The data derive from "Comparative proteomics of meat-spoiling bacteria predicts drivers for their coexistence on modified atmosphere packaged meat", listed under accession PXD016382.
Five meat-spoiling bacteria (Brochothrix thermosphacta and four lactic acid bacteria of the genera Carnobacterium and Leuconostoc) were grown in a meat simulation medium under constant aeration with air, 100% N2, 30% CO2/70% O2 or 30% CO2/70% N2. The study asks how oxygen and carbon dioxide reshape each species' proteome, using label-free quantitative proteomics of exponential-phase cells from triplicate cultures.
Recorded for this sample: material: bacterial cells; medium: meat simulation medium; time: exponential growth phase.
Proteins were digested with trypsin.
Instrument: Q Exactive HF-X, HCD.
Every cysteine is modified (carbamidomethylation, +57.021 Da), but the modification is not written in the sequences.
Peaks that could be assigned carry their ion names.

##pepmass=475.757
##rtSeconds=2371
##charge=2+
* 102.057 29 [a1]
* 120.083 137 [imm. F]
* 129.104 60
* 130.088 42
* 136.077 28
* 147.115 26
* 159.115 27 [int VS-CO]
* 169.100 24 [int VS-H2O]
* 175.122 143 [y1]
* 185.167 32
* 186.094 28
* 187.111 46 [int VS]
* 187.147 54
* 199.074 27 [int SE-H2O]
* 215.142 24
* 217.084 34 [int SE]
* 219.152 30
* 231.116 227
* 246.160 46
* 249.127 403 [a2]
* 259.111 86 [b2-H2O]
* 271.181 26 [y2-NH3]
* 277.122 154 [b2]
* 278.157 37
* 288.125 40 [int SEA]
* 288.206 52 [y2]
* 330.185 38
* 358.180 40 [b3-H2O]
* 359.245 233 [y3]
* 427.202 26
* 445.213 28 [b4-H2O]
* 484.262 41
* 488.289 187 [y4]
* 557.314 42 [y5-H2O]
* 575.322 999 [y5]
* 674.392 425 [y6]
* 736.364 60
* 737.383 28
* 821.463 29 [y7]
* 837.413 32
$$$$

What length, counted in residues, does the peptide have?
It has 8 residues.

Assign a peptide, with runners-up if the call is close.
#1 EFVSEAIR - secure

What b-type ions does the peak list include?
b2.

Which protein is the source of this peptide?
pyridoxal kinase (pdxK, A0AAW9K2D8, Carnobacterium maltaromaticum), residues 242 to 249.

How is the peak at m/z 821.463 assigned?
The ion at m/z 821.463 is y7, corresponding to the last 7 residues (FVSEAIR), charge 1+.